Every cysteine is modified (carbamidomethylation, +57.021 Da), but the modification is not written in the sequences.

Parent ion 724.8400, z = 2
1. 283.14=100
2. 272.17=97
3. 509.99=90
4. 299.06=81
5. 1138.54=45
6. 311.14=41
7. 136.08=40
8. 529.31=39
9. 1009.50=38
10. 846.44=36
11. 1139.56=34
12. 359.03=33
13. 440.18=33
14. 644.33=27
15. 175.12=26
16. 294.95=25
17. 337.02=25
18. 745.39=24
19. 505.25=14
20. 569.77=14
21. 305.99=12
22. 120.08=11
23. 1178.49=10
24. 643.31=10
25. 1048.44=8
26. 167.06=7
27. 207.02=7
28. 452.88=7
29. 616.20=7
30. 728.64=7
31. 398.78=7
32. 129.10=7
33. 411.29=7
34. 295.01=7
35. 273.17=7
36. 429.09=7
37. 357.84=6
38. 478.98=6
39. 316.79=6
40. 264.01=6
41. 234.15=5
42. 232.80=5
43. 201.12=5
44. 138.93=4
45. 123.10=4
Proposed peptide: YFEYTTDKEPR (very high)
Elemental formula: C66H93N15O22 | Calculated mass: 1447.6620 Da | Error: +2.4 ppm | Matched intensity: 57% | Backbone bonds with an ion: 9 of 10 | Precursor neutral mass: 1447.665 Da | Residues the ladder does not order: K8-E9
Fragment assignments:
m/z 283.14: a(2)
m/z 272.17: y(2)
m/z 1138.54: y(9)
m/z 311.14: b(2)
m/z 136.08: Y immonium
m/z 529.31: y(4)
m/z 1009.50: y(8)
m/z 846.44: y(7)
m/z 440.18: b(3)
m/z 644.33: y(5)
m/z 175.12: y(1)
m/z 745.39: y(6)
m/z 505.25: y(8)++
m/z 569.77: y(9)++
m/z 120.08: F immonium
m/z 643.31: y(10)++

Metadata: The sample is from Homo sapiens. The fragments were produced by HCD.